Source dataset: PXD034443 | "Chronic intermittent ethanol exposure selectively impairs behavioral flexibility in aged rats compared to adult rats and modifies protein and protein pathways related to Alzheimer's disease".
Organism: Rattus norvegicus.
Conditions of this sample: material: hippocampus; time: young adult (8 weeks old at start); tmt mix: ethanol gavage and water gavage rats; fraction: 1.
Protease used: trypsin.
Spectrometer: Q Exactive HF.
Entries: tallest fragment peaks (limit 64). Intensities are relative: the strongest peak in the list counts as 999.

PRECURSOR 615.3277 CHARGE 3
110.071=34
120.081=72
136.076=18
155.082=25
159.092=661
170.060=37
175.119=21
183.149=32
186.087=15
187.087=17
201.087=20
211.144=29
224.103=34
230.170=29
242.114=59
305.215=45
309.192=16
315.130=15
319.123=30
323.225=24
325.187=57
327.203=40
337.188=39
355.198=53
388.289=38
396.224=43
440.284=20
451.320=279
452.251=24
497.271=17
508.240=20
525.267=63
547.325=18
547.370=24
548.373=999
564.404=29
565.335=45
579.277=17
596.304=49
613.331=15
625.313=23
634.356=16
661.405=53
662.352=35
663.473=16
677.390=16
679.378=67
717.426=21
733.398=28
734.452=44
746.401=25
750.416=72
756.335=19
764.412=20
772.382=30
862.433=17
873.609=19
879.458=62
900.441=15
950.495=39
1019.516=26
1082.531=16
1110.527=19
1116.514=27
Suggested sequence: PGSLPLNAEAC(+57.02)WPK(+304.21) [99%]
PTMs: carbamidomethylation on C11 and a TMTpro tag on K14 | Formula: C77[13C]7H131N19[15N]2O23S | Theoretical neutral mass: 1842.9623 Da | Backbone bonds with an ion: 12 of 13 | Protein match: Hydroxymethylglutaryl-CoA synthase, cytoplasmic (Hmgcs1, P17425) | Residues: 2-15 | Species: Rattus norvegicus | Order taken from the database: P1-G2
Fragment ions: b2+ at 155.082; W immonium at 159.092; internal LP-CO at 183.149; internal NA at 186.087; internal AE at 201.087; internal LP at 211.144; b3-H2O+ at 224.103; b3+ at 242.114; intact tag at 305.215; internal NAE at 315.130; internal PLN at 325.187; a4+ at 327.203; b4-H2O+ at 337.188; b4+ at 355.198; internal PLNA at 396.224; y1+ at 451.320; b5+ at 452.251; internal PLNAE at 525.267; b6-H2O+ at 547.325; y2+ at 548.373; b6+ at 565.335; internal PLNAEA at 596.304; b7-NH3+ at 662.352; b7+ at 679.378; y3-NH3+ at 717.426; y3+ at 734.452; b8+ at 750.416; b9-NH3+ at 862.433; b9+ at 879.458; b10+ at 950.495; a11+ at 1082.531; b11+ at 1110.527